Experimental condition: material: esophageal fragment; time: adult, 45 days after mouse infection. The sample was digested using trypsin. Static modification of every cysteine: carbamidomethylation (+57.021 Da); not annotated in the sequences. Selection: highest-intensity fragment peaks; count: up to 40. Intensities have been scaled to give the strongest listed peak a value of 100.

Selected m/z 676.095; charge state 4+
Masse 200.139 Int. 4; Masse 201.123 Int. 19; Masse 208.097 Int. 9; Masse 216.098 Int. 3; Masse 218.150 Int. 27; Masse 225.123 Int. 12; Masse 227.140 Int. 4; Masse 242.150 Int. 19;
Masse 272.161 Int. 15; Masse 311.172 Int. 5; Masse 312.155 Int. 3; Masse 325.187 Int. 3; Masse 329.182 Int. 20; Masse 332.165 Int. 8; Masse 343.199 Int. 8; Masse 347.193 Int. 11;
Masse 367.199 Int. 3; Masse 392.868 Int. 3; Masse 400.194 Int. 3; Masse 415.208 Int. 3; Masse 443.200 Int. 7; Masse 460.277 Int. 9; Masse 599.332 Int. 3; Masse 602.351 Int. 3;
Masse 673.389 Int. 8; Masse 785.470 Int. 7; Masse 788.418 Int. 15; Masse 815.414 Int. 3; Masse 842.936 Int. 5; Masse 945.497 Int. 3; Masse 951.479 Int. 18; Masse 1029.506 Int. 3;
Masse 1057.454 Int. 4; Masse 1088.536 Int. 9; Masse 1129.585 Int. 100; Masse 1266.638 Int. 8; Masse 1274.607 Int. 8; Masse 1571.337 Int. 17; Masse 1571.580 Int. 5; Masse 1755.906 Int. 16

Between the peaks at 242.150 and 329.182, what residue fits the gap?
The interval measures 87.032 and matches serine (S), residue mass 87.032.

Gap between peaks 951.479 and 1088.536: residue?
Gap: 137.057 | Match: histidine (H) | Residue mass: 137.059

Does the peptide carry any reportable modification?
No, there is none to report.

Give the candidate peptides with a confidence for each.
IQSLMANADKLLEADHYDAAAIEAK, probability 99%

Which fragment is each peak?
218.150: y2 | 347.193: y3 | 460.277: y4 | 602.351: y6 | 673.389: y7 | 788.418: y8 | 951.479: y9 | 1088.536: y10 | 1274.607: y12 | 815.414: y15²⁺ | 1029.506: y19²⁺ | 242.150: b2 | 329.182: b3 | 200.139: y2-H2O | 201.123: y2-NH3 | 225.123: b2-NH3 | 311.172: b3-H2O | 312.155: b3-NH3 | 216.098: int(QS) | 332.165: int(SLM)
Another precursor seems to contribute: SALAIASFHPSCPVVAIMR/3 at m/z 676.36, with 272.161: b3 | 343.199: b4 | 785.470: y7 | 945.497: y8 | 1129.585: y10 | 1266.638: y11 | 1755.906: y16